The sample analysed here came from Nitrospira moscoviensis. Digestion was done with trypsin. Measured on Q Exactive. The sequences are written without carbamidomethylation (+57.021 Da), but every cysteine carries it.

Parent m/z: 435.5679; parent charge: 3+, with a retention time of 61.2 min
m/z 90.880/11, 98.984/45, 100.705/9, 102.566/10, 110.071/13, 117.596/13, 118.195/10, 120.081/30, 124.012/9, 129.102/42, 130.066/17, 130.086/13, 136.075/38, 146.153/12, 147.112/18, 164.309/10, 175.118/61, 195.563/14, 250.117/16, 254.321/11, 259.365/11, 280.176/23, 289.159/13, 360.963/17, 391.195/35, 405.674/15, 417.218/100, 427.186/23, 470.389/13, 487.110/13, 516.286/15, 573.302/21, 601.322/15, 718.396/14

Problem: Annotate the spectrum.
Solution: {"175.118": "y1", "289.159": "y2", "417.218": "y4", "516.286": "y5", "573.302": "y6", "391.195": "b3", "250.117": "a2", "136.075": "imm(Y)"}

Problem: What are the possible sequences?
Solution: NYLVELGVGANR (0.99)

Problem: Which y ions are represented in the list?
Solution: y1, y2, y4, y5 and y6.

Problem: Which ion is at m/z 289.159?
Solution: mz=289.159; ion=y2; description=the last 2 residues (NR), charge 1+

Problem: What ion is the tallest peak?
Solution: At m/z 417.218: y4, corresponding to the last 4 residues (GANR), charge 1+.

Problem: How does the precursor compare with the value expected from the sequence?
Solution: The computed m/z is 435.5701; the error is therefore -5.0 ppm.